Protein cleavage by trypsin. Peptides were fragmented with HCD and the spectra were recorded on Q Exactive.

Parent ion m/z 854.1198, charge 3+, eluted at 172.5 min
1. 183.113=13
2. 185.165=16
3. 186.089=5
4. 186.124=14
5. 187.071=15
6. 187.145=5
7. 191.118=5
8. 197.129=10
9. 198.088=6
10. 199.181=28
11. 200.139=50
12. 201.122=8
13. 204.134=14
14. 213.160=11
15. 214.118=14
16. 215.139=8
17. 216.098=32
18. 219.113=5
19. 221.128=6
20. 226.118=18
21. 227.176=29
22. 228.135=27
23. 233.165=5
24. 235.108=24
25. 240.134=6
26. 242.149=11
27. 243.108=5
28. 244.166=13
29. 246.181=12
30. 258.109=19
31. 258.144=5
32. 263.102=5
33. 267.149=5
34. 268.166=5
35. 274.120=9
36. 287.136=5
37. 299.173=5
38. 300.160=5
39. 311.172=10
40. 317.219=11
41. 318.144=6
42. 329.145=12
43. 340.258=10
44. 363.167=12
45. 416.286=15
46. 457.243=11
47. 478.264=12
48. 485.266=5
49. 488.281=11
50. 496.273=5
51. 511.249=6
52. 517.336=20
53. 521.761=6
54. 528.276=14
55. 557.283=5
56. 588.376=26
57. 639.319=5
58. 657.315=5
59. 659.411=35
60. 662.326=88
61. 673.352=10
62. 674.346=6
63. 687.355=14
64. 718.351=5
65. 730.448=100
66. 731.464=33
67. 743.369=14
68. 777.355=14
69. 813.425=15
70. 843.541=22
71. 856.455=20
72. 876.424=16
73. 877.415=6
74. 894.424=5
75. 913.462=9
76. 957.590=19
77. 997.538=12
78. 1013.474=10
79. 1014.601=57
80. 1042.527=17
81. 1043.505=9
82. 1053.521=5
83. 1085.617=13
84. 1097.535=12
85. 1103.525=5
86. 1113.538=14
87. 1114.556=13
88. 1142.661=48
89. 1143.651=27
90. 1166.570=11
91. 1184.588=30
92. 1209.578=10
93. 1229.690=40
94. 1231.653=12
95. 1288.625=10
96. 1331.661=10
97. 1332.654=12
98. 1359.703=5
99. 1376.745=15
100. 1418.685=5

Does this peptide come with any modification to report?
No, none to report.

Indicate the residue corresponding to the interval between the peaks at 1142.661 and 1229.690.
The gap amounts to 87.029; the matching residue is serine (S) at residue mass 87.032.

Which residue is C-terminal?
Lysine, i.e. K.

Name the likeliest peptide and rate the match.
AKEQASQLGEAAFSGAGNIAAATGLVK, probability 99%

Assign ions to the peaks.
* 183.113 = b2-NH3
* 185.165 = internal LV-CO
* 186.089 = internal GAG
* 187.071 = internal GE
* 191.118 = internal AF-CO
* 198.088 = internal SQ-H2O
* 200.139 = b2
* 213.160 = internal LV
* 214.118 = internal AAA
* 216.098 = internal SQ
* 219.113 = internal AF
* 228.135 = internal NI
* 235.108 = internal FS
* 240.134 = internal KE-H2O
* 242.149 = internal QL
* 243.108 = internal AGN
* 246.181 = y2
* 258.109 = internal EQ
* 258.144 = internal KE
* 287.136 = internal QAS
* 299.173 = internal QLG
* 311.172 = b3-H2O
* 329.145 = internal EQA
* 363.167 = internal AFSG
* 416.286 = y4
* 457.243 = b4
* 511.249 = b5-NH3
* 517.336 = y5
* 521.761 = b10++
* 528.276 = b5
* 557.283 = b11++
* 588.376 = y6
* 659.411 = y7
* 730.448 = y8
* 743.369 = b7
* 843.541 = y9
* 856.455 = b8
* 913.462 = b9
* 957.590 = y10
* 1014.601 = y11
* 1042.527 = b10
* 1085.617 = y12
* 1113.538 = b11
* 1142.661 = y13
* 1166.570 = b12-H2O
* 1184.588 = b12
* 1229.690 = y14
* 1331.661 = b13
* 1332.654 = b13 isotope
* 1359.703 = y15-NH3
* 1376.745 = y15
* 1418.685 = b14

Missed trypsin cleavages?
1, on the C-terminal side of K2.

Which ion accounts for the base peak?
That's y8 at m/z 730.448, in other words the last 8 residues (AAATGLVK), charge 1+.

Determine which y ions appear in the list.
y2, y4, y5, y6, y7, y8, y9, y10, y11, y12, y13, y14 and y15.

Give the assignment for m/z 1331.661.
The signal at m/z 1331.661 corresponds to b13, namely the first 13 residues (AKEQASQLGEAAF), charge 1+.